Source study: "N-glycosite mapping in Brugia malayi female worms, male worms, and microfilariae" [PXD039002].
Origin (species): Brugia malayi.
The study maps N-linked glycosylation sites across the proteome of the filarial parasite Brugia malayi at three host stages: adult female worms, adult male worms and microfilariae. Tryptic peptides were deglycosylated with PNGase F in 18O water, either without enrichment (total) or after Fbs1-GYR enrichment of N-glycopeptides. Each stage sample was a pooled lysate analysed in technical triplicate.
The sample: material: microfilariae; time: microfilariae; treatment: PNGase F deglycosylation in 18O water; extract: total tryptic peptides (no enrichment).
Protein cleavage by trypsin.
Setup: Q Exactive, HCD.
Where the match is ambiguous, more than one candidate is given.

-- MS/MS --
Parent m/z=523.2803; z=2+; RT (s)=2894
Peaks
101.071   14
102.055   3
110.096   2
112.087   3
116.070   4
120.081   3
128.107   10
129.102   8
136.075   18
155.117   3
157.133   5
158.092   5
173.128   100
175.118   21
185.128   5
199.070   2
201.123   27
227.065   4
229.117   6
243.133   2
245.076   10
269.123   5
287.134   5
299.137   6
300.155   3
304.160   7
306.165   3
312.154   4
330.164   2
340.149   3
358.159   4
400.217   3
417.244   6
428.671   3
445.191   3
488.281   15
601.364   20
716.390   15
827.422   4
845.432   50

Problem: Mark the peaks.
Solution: 173.13 [a2+] | 845.43 [y7+] | 201.12 [b2+] | 175.12 [y1+] | 601.36 [y5+] | 716.39 [y6+] | 488.28 [y4+] | 245.08 [internal ED] | 304.16 [y2+] | 229.12 [internal VE] | 417.24 [y3+] | 157.13 [internal IA-CO] | 158.09 [y1-NH3+] | 287.13 [y2-NH3+] | 185.13 [internal IA] | 358.16 [internal EDI] | 827.42 [y7-H2O+] | 312.15 [b3-H2O+] | 227.07 [internal ED-H2O] | 340.15 [internal EDI-H2O] | 102.06 [E immonium] | 112.09 [R-NH3 immonium] | 400.22 [y3-NH3+] | 300.16 [internal DIA] | 445.19 [b4+] | 330.16 [b3+] | 243.13 [internal IE]

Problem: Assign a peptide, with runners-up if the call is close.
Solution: TVEDIAIER
Estimated probability: 0.99

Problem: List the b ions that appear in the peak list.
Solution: b2, b3 and b4.

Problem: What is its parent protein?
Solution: Sodium/potassium-transporting ATPase subunit alpha (bma-eat-6, A0A0K0J331), residues 629 to 637.

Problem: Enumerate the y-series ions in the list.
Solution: y1, y2, y3, y4, y5, y6 and y7.

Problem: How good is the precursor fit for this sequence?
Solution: Theory gives m/z 523.2798; the error is then +0.9 ppm.